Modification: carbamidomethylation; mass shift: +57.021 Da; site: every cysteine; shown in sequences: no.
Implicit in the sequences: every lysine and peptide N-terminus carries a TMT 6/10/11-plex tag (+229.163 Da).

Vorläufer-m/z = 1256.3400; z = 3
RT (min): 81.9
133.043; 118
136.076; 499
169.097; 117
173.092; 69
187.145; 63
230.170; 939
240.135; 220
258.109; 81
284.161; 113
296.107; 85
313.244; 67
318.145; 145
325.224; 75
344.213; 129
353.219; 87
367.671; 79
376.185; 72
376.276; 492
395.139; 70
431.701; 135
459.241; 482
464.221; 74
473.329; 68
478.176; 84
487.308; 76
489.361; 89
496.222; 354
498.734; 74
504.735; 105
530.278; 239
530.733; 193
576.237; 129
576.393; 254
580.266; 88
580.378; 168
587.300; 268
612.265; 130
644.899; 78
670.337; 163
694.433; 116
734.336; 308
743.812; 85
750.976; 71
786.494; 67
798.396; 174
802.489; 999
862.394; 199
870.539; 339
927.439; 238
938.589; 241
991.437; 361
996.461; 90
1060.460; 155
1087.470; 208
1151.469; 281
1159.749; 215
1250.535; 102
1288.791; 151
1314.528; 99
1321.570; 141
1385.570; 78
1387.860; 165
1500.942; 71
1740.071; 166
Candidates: {"NDAGM[Oxidation]QECYATLSVLEPAAIVEKPESIK": "99%"}
Calculated monoisotopic mass: 3765.9777 Da
Share of listed intensity explained: 77%
Backbone bonds with an ion: 21 of 27
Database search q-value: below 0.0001
Protein's organism: Mus musculus
Precursor neutral mass: 3765.998 Da
Residues the ladder does not order: T11-E16, P17-A18
Assignments: y1+ 376.276 | y2+ 489.361 | y3+ 576.393 | y4++ 353.219 | y5+ 802.489 | y6+ 1159.749 | y6++ 580.378 | y7+ 1288.791 | y7++ 644.899 | y8+ 1387.860 | y8++ 694.433 | y9+ 1500.942 | y9++ 750.976 | y10++ 786.494 | y12+ 1740.071 | y12++ 870.539 | b1+ 344.213 | b2+ 459.241 | b3+ 530.278 | b4+ 587.300 | b5+ 734.336 | b6+ 862.394 | b7+ 991.437 | b8+ 1151.469 | b9+ 1314.528 | b10+ 1385.570 | b5-CH4SO+ 670.337 | b6-CH4SO+ 798.396 | b7-CH4SO+ 927.439 | b8-CH4SO+ 1087.470 | b9-CH4SO+ 1250.535 | b10-CH4SO+ 1321.570 | internal PA 169.097 | internal AT 173.092 | internal PAA 240.135 | internal QE 258.109 | internal CYA 395.139 | internal EK 487.308 | immonium C(cam) 133.043 | immonium Y 136.076 | whole tag 230.170

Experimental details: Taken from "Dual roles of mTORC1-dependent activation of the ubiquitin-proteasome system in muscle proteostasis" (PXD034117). The analysed material came from Mus musculus. Recorded for this sample: material: skeletal muscle. Digestion protease: trypsin. Acquisition was done on Q Exactive HF.